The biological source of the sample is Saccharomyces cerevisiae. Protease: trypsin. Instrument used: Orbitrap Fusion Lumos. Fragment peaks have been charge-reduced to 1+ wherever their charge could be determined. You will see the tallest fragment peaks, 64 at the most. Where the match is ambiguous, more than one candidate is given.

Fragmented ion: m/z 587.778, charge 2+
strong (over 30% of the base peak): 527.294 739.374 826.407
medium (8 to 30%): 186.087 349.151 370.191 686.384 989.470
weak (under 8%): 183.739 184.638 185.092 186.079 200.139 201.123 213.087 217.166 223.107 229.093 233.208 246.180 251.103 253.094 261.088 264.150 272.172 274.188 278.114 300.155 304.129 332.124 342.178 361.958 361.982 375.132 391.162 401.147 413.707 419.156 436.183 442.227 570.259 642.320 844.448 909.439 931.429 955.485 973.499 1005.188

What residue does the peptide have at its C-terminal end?
R (arginine).

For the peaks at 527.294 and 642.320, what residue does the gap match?
The residue matching the gap of 115.026 is aspartate (D), residue mass 115.027.

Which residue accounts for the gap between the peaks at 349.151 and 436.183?
gap=87.032; residue=serine (S); residue mass=87.032

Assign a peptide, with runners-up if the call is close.
ANYSPDPSAPR 0.99

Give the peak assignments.
185.09 internal-SP; 186.09 b2; 213.09 internal-PD; 223.11 internal-YS-CO; 251.10 internal-YS; 264.15 y5²⁺; 272.17 y2; 278.11 internal-NY; 332.12 b3-NH3; 349.15 b3; 370.19 y7²⁺; 413.71 y8²⁺; 419.16 b4-NH3; 436.18 b4; 527.29 y5; 642.32 y6; 739.37 y7; 826.41 y8; 989.47 y9